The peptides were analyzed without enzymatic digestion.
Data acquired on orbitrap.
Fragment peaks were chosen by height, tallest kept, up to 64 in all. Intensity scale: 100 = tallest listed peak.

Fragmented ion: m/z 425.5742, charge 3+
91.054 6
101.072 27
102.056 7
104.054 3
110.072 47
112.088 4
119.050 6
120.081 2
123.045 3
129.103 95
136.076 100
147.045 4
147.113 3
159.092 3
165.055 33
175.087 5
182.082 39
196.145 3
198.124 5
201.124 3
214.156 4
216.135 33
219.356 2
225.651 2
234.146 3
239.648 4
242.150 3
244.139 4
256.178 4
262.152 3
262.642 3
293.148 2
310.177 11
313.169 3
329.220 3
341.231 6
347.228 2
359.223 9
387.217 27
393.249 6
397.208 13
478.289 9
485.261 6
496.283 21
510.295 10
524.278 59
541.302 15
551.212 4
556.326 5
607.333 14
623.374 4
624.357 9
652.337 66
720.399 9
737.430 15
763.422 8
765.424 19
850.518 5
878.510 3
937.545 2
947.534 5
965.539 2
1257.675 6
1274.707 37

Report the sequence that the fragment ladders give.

Taking the precursor at m/z 425.5742 with its charge of 3+, we get a neutral mass of 1273.701 Da.

Series: y; read from: C-terminus; start: water plus a proton (19.018):
y1 182.082: +163.064 = Y
y2 310.177: +128.095 = K
y3 397.208: +87.031 = S
y4 510.295: +113.087 = L/I
y5 623.374: +113.079 = L/I
MH+ minus the last y ion: 651.33 = a gap, left open

b-ion ladder, read starting at the N-terminus, from a single proton (1.007):
b2 256.178: +255.171 = a mass that would fit R + V
b3 387.217: +131.039 = M
b4 524.278: +137.061 = H
b5 652.337: +128.059 = Q
b6 765.424: +113.087 = L/I
b7 878.510: +113.086 = L/I
b8 965.539: +87.029 = S
Remaining mass between the last b ion and MH+ - H2O: 291.16 = a mass that would fit K + Y

Sequence with mass gaps: [gap 255.171]MHQLLSKY. Read L as L or I.

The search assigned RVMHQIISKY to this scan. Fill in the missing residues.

Gap 255.171 -> RV (255.170)
The whole peptide comes to 1273.697 Da, against 1273.701 measured.

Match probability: 99%
Explained peaks: {"182.082": "y1", "310.177": "y2", "397.208": "y3", "510.295": "y4", "623.374": "y5", "256.178": "b2", "387.217": "b3", "524.278": "b4", "262.642": "b4^2", "652.337": "b5", "765.424": "b6", "878.510": "b7", "965.539": "b8", "293.148": "y2-NH3", "947.534": "b8-H2O", "359.223": "a3", "496.283": "a4", "737.430": "a6", "937.545": "a8", "1274.707": "p", "198.124": "int(SK-H2O)", "201.124": "int(IS)", "214.156": "int(QI-CO)", "216.135": "int(SK)", "242.150": "int(QI)", "329.220": "int(ISK)", "101.072": "Imm-Q", "104.054": "Imm-M", "110.072": "Imm-H", "112.088": "Imm-R-NH3", "136.076": "Imm-Y"}